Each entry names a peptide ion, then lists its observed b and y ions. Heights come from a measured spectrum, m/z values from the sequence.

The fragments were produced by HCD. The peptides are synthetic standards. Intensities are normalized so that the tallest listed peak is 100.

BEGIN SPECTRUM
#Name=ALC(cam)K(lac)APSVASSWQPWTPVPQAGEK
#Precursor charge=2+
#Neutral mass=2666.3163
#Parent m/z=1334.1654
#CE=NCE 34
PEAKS
147.113 6 = y_1
404.214 10 = y_4
532.273 6 = y_5
629.325 100 = y_6
825.446 40 = y_8
926.494 9 = y_9
1209.626 40 = y_11
END SPECTRUM

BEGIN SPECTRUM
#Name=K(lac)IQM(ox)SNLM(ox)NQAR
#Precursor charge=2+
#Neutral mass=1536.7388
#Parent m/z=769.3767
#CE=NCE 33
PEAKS
175.119 46 = y_1
246.156 40 = y_2
314.207 100 = b_2
374.215 28 = y_3
442.266 65 = b_3
488.258 67 = y_4
589.301 7 = b_4
612.777 5 = y_10++
635.293 57 = y_5
669.319 4 = y_11++
748.377 26 = y_6
862.420 42 = y_7
903.460 5 = b_7
949.452 99 = y_8
1224.546 76 = y_10
1337.630 10 = y_11
END SPECTRUM

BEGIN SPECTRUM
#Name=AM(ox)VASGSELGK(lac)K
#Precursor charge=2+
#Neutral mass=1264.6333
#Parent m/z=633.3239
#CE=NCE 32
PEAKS
147.113 7 = y_1
219.080 100 = b_2
318.148 43 = b_3
347.229 8 = y_2
389.185 9 = b_4
395.719 1 = y_7++
404.250 19 = y_3
439.235 1 = y_8++
474.753 1 = y_9++
476.217 2 = b_5
517.334 12 = y_4
524.288 1 = y_10++
533.239 1 = b_6
560.271 1 = b_11++
597.805 1 = y_11++
620.271 1 = b_7
646.377 4 = y_5
733.409 6 = y_6
749.313 1 = b_8
790.430 20 = y_7
862.398 1 = b_9
877.463 48 = y_8
919.419 1 = b_10
948.500 54 = y_9
1047.568 46 = y_10
1119.535 1 = b_11
1194.604 1 = y_11
END SPECTRUM

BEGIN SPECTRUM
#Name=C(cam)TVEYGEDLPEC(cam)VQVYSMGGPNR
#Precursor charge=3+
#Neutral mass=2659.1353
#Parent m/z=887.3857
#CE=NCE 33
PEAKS
175.119 86 = y_1
490.197 13 = b_4
500.258 12 = y_5
718.330 15 = y_7
881.393 37 = y_8
980.462 23 = y_9
1067.435 10 = b_9
1108.520 27 = y_10
1164.488 60 = b_10
1250.560 8 = y_22++
1293.530 100 = b_11
1367.620 60 = y_12
END SPECTRUM

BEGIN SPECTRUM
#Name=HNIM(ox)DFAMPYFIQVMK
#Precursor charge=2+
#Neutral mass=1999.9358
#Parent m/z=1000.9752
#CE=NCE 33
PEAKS
147.113 62 = y_1
252.109 100 = b_2
278.153 52 = y_2
365.193 39 = b_3
377.222 23 = y_3
505.280 26 = y_4
845.361 51 = b_7
976.402 61 = b_8
1025.549 60 = y_8
1227.626 22 = y_10
1383.586 29 = b_11
END SPECTRUM

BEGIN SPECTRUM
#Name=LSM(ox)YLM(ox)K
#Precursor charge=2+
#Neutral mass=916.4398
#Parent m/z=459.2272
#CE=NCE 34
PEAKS
147.113 100 = y_1
201.123 29 = b_2
294.148 68 = y_2
348.159 6 = b_3
359.169 3 = y_5++
402.685 3 = y_6++
407.232 21 = y_3
511.222 8 = b_4
570.296 28 = y_4
717.331 14 = y_5
804.363 27 = y_6
END SPECTRUM

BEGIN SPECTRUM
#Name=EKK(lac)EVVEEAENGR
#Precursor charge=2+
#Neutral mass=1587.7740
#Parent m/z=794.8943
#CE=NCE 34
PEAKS
175.119 11 = y_1
232.140 6 = y_2
258.145 11 = b_2
346.183 18 = y_3
458.261 44 = b_3
475.226 10 = y_4
546.263 31 = y_5
587.304 12 = b_4
675.306 30 = y_6
686.372 8 = b_5
730.373 12 = y_12++
785.440 3 = b_6
804.348 67 = y_7
903.417 100 = y_8
914.483 2 = b_7
1002.485 74 = y_9
1131.528 95 = y_10
1331.644 61 = y_11
END SPECTRUM

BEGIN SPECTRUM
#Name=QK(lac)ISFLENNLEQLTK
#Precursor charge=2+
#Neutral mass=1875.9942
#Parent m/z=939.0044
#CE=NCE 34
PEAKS
147.113 32 = y_1
248.160 36 = y_2
329.182 100 = b_2
361.245 22 = y_3
442.266 32 = b_3
489.303 29 = y_4
618.346 29 = y_5
676.366 6 = b_5
731.430 16 = y_6
845.473 13 = y_7
959.516 32 = y_8
1088.558 45 = y_9
1146.579 5 = b_9
1201.642 35 = y_10
1348.711 20 = y_11
1435.743 42 = y_12
1548.827 23 = y_13
END SPECTRUM